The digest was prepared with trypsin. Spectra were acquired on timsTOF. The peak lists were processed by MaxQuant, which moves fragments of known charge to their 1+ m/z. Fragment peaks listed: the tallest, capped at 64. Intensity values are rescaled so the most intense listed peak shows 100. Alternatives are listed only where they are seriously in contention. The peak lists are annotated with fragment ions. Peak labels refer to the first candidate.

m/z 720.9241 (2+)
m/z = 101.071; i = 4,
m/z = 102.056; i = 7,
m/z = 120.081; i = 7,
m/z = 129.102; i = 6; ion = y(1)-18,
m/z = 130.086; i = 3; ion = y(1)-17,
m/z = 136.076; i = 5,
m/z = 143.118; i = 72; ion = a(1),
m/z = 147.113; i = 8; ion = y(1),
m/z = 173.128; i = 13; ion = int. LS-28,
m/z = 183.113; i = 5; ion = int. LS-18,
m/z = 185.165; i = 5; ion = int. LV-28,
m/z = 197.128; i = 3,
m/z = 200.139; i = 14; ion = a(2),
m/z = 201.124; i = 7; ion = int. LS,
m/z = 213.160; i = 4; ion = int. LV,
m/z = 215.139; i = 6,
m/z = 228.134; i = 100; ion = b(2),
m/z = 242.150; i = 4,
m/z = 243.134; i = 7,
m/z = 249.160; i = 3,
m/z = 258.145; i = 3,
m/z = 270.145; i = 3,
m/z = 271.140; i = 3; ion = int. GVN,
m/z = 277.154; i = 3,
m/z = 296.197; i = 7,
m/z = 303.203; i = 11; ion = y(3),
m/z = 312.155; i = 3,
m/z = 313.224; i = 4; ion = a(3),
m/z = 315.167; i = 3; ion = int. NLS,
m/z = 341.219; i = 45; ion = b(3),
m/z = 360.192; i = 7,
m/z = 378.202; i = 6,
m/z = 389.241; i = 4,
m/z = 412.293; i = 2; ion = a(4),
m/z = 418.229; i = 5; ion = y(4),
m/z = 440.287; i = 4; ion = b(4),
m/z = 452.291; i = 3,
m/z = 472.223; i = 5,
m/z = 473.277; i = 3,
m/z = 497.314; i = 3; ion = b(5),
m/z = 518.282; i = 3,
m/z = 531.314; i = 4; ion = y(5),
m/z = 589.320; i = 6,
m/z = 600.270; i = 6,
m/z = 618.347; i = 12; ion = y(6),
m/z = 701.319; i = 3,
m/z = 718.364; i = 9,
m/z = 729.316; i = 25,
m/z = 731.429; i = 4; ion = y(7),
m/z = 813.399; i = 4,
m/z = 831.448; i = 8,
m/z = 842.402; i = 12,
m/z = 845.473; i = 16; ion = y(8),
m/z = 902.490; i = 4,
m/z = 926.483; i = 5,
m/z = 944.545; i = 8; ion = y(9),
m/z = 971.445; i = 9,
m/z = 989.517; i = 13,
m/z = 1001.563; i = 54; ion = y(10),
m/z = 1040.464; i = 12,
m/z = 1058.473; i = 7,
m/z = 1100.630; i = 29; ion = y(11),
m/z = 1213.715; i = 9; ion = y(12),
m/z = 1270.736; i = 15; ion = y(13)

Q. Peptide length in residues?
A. It contains 14 residues.

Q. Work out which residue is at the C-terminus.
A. Residue: lysine (K).

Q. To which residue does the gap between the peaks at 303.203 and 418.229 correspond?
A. Here the gap is 115.026, a match for aspartate (D) with its residue mass of 115.027.

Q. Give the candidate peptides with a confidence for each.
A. [Carbamidomethyl]-LGLVGVNLSLDGVK, very likely